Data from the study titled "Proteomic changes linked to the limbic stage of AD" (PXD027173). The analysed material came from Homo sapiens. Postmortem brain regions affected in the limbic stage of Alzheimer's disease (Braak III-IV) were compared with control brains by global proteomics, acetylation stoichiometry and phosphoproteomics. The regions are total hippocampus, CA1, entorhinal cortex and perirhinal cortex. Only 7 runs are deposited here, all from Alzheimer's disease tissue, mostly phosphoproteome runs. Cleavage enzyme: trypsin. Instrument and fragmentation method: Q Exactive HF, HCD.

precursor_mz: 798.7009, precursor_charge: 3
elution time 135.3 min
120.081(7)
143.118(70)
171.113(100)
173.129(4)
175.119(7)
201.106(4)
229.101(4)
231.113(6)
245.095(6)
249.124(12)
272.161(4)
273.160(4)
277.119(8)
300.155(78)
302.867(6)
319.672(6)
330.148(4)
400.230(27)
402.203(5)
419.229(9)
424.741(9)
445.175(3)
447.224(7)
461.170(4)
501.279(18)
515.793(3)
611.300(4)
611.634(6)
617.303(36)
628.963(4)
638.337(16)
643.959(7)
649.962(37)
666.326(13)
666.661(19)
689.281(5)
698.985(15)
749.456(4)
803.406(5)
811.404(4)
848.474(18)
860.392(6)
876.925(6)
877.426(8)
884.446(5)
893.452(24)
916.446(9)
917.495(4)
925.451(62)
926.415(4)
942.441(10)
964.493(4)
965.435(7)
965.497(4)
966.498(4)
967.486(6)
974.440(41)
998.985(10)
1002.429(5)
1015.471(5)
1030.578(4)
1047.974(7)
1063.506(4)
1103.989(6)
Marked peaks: 120.081 [immonium F] | 143.118 [a2] | 171.113 [b2] | 175.119 [y1] | 201.106 [int. PM-CO] | 229.101 [int. PM] | 249.124 [int. EF-CO] | 272.161 [a3] | 277.119 [int. EF] | 300.155 [b3] | 319.672 [y5^2+] | 330.148 [int. PMT] | 400.230 [y3] | 419.229 [a4] | 424.741 [y7^2+] | 445.175 [int. PMTD] | 447.224 [b4] | 501.279 [y4] | 515.793 [y9-H3PO4^2+] | 638.337 [y5] | 698.985 [y17^3+] | 811.404 [y14-H3PO4^2+] | 848.474 [y7] | 860.392 [y14^2+] | 876.925 [y15-H3PO4^2+] | 877.426 [y15-H3PO4^2+ M+1] | 917.495 [y8-H3PO4] | 925.451 [y16-H3PO4^2+] | 942.441 [y16-CH4SO^2+] | 965.435 [y16-H2O^2+] | 974.440 [y16^2+] | 998.985 [y17-H3PO4^2+] | 1015.471 [y8] | 1030.578 [y9-H3PO4] | 1047.974 [y17^2+] | 1063.506 [y18-H3PO4^2+] | 1103.989 [y18-NH3^2+]
Proposed sequence: GLEFPMTDLDM[Oxidation]LS[Phospho]PIHTPQR (prob. 0.95)
Modified residues: oxidation on M11 and phosphorylation on S13
Formula: C101H161N26O35PS2
Precursor error: +0.5 ppm
Share of listed intensity explained: 72%
Bonds covered: 10 of 19
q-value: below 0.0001
Species: Homo sapiens
Stretches of unproven order: G1-L2, P5-M6, T7-L12, P14-I15, P18-Q19